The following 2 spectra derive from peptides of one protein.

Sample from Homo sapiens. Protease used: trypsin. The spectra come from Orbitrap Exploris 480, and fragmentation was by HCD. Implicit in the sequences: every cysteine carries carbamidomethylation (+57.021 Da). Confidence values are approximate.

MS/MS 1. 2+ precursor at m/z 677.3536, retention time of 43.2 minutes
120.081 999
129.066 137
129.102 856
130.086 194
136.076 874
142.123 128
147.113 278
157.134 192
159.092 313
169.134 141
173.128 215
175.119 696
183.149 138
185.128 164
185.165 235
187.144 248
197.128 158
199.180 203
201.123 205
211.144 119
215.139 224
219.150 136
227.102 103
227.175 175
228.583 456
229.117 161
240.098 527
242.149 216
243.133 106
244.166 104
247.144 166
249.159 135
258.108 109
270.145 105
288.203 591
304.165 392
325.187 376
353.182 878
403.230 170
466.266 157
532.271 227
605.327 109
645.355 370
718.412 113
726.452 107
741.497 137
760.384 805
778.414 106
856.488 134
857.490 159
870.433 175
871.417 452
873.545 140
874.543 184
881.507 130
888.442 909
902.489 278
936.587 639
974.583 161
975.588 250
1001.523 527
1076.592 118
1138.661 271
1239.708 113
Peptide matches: {"(-17.03)-QQLLQDLEDLR": "almost certain"}
Ion assignments:
120.081 999 ?
129.066 137 ?
129.102 856 ?
130.086 194 ?
136.076 874 ?
142.123 128 ?
147.113 278 ?
157.134 192 ?
159.092 313 ?
169.134 141 ?
173.128 215 ?
175.119 696 y1+
183.149 138 ?
185.128 164 ?
185.165 235 ?
187.144 248 ?
197.128 158 ?
199.180 203 ?
201.123 205 ?
211.144 119 ?
215.139 224 ?
219.150 136 ?
227.102 103 ?
227.175 175 ?
228.583 456 ?
229.117 161 ?
240.098 527 b2+
242.149 216 ?
243.133 106 ?
244.166 104 ?
247.144 166 ?
249.159 135 ?
258.108 109 ?
270.145 105 ?
288.203 591 y2+
304.165 392 ?
325.187 376 a3+
353.182 878 b3+
403.230 170 y3+
466.266 157 b4+
532.271 227 y4+
605.327 109 ?
645.355 370 y5+
718.412 113 ?
726.452 107 ?
741.497 137 ?
760.384 805 y6+
778.414 106 ?
856.488 134 ?
857.490 159 ?
870.433 175 y7-H2O+
871.417 452 y7-NH3+
873.545 140 ?
874.543 184 ?
881.507 130 ?
888.442 909 y7+
902.489 278 ?
936.587 639 ?
974.583 161 ?
975.588 250 ?
1001.523 527 y8+
1076.592 118 ?
1138.661 271 ?
1239.708 113 ?

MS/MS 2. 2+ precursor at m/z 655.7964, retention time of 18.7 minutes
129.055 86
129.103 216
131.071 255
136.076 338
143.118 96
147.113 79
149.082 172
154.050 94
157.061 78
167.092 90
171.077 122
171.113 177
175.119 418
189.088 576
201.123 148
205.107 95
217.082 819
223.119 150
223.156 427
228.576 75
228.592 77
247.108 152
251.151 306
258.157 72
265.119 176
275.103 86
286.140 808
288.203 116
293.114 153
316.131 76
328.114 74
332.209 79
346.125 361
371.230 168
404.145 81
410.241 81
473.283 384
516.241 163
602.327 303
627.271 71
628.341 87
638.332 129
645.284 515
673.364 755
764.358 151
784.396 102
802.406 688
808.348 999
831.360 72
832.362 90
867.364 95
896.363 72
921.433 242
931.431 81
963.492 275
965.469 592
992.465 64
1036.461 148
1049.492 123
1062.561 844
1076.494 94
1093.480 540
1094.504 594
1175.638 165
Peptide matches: {"SEEYEAEGQLR": "almost certain"}
Ion assignments:
129.055 86 ?
129.103 216 ?
131.071 255 ?
136.076 338 Y immonium
143.118 96 ?
147.113 79 ?
149.082 172 ?
154.050 94 ?
157.061 78 ?
167.092 90 ?
171.077 122 ?
171.113 177 ?
175.119 418 y1+
189.088 576 a2+
201.123 148 ?
205.107 95 ?
217.082 819 b2+
223.119 150 ?
223.156 427 ?
228.576 75 ?
228.592 77 ?
247.108 152 ?
251.151 306 ?
258.157 72 ?
265.119 176 ?
275.103 86 ?
286.140 808 ?
288.203 116 y2+
293.114 153 ?
316.131 76 ?
328.114 74 b3-H2O+
332.209 79 ?
346.125 361 b3+
371.230 168 ?
404.145 81 ?
410.241 81 ?
473.283 384 y4+
516.241 163 ?
602.327 303 y5+
627.271 71 ?
628.341 87 ?
638.332 129 ?
645.284 515 ?
673.364 755 y6+
764.358 151 ?
784.396 102 y7-H2O+
802.406 688 y7+
808.348 999 ?
831.360 72 ?
832.362 90 ?
867.364 95 ?
896.363 72 ?
921.433 242 ?
931.431 81 ?
963.492 275 ?
965.469 592 y8+
992.465 64 ?
1036.461 148 ?
1049.492 123 ?
1062.561 844 ?
1076.494 94 y9-H2O+
1093.480 540 ?
1094.504 594 y9+
1175.638 165 ?

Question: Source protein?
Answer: Ninein (NIN, Q8N4C6).